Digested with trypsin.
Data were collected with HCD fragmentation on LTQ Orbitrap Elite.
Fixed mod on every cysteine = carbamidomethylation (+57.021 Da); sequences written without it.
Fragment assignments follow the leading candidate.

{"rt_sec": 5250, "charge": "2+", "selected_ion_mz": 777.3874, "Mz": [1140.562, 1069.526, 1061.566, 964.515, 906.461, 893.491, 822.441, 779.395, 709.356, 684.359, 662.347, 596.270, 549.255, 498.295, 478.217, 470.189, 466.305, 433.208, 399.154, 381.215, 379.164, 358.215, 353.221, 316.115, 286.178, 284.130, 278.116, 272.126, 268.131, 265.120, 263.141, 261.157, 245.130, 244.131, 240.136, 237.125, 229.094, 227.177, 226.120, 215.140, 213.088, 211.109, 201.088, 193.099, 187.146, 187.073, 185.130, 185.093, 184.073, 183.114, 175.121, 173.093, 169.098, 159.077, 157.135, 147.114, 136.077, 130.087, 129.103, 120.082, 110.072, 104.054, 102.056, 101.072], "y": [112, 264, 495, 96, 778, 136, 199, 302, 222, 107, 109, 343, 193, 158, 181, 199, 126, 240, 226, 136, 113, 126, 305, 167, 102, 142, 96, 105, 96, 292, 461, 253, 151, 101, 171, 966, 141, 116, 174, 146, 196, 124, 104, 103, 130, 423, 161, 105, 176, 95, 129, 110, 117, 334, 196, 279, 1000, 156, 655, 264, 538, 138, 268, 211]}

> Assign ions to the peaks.
m/z 136.077: immonium Y
m/z 237.125: a2
m/z 129.103: y1-H2O
m/z 1061.566: y10
m/z 596.270: y5
m/z 353.221: PAAL internal
m/z 265.120: b2
m/z 147.114: y1
m/z 261.157: y2
m/z 433.208: y4
m/z 709.356: y6
m/z 822.441: y7
m/z 240.136: PAA internal
m/z 130.087: y1-NH3
m/z 466.305: PAALL internal
m/z 379.164: b3
m/z 244.131: y2-NH3
m/z 964.515: y9

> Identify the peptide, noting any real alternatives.
TYNNPAALLYGDNK (confident, 99%)

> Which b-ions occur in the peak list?
b2 and b3.